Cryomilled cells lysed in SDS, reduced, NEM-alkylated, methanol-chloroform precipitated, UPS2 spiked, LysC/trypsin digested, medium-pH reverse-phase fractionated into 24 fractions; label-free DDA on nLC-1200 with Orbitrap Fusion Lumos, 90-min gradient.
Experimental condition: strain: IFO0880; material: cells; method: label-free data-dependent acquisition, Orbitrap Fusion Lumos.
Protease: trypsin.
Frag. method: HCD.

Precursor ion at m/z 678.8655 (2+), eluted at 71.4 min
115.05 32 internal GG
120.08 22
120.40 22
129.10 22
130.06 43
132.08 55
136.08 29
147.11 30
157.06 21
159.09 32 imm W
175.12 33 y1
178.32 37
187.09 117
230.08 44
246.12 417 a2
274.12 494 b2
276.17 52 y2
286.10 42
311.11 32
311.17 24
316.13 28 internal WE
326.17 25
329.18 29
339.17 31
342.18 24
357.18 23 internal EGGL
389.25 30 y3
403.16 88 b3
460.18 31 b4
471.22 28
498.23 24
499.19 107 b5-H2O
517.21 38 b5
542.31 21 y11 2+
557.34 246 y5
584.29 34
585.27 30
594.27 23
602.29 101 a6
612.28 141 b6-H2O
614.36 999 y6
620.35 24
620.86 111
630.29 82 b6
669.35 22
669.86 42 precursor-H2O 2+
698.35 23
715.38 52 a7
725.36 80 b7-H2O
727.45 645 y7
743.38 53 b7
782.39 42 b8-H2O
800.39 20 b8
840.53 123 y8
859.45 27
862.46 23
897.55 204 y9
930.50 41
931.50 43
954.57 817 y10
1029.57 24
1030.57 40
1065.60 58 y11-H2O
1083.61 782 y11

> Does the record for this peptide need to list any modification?
No modifications to list.

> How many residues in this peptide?
13 residues.

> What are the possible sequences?
SWEGGLLGPALTR
How sure: very strong, 99%

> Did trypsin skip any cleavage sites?
No site was missed.